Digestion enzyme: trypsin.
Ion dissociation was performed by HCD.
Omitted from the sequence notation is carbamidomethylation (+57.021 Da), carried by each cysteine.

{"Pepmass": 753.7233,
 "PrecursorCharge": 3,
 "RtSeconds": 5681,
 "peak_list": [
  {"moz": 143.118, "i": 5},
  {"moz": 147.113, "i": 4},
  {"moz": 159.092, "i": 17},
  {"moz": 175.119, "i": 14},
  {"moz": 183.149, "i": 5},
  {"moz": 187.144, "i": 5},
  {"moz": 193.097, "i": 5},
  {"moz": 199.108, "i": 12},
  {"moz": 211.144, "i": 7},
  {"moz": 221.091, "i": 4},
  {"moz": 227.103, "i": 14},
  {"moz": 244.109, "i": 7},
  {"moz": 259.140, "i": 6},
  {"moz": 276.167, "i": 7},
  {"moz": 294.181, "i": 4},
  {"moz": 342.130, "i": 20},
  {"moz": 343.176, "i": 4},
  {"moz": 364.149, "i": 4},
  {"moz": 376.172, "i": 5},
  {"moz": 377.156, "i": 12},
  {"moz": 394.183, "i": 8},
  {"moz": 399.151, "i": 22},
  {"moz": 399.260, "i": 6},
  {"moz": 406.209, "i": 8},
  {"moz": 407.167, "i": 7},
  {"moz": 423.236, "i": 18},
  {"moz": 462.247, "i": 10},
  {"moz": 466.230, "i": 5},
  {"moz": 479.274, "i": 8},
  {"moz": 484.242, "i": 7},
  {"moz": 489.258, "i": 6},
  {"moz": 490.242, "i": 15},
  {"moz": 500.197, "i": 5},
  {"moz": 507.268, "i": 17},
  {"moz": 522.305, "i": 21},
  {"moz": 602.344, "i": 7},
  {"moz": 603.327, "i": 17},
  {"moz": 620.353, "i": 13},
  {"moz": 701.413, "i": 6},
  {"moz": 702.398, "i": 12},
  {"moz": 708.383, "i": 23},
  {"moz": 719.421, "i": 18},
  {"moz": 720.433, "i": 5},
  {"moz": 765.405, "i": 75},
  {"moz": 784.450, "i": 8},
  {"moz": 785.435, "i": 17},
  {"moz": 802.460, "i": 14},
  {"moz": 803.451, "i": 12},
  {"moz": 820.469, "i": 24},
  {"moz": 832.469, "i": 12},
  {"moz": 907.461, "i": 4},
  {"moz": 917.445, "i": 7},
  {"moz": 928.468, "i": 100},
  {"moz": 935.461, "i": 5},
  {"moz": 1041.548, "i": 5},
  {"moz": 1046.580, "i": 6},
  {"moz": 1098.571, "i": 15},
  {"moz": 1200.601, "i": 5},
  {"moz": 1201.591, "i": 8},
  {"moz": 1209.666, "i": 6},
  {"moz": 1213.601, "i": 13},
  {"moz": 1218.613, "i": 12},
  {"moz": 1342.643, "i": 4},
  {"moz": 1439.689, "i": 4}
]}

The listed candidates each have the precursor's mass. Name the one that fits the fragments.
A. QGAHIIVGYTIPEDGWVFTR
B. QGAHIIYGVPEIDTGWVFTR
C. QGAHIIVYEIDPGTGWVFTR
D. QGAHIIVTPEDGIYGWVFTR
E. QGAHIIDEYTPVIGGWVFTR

The answer is QGAHIIVTPEDGIYGWVFTR, option D.

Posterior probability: 99%
Matched peaks: [(175.119, "y1"), (276.167, "y2"), (423.236, "y3"), (522.305, "y4"), (708.383, "y5"), (765.405, "y6"), (928.468, "y7"), (1041.548, "y8"), (1098.571, "y9"), (1213.601, "y10"), (1342.643, "y11"), (1439.689, "y12"), (394.183, "b4"), (507.268, "b5"), (620.353, "b6"), (719.421, "b7"), (820.469, "b8"), (1218.613, "b12"), (259.140, "y2-NH3"), (406.209, "y3-NH3"), (376.172, "b4-H2O"), (377.156, "b4-NH3"), (489.258, "b5-H2O"), (490.242, "b5-NH3"), (602.344, "b6-H2O"), (603.327, "b6-NH3"), (701.413, "b7-H2O"), (702.398, "b7-NH3"), (802.460, "b8-H2O"), (1200.601, "b12-H2O"), (1201.591, "b12-NH3"), (479.274, "a5"), (193.097, "int(YG-CO)"), (199.108, "int(TP)"), (221.091, "int(YG)"), (227.103, "int(PE)"), (244.109, "int(GW)"), (342.130, "int(PED)"), (343.176, "int(GWV)"), (399.151, "int(PEDG)"), (159.092, "immonium W")]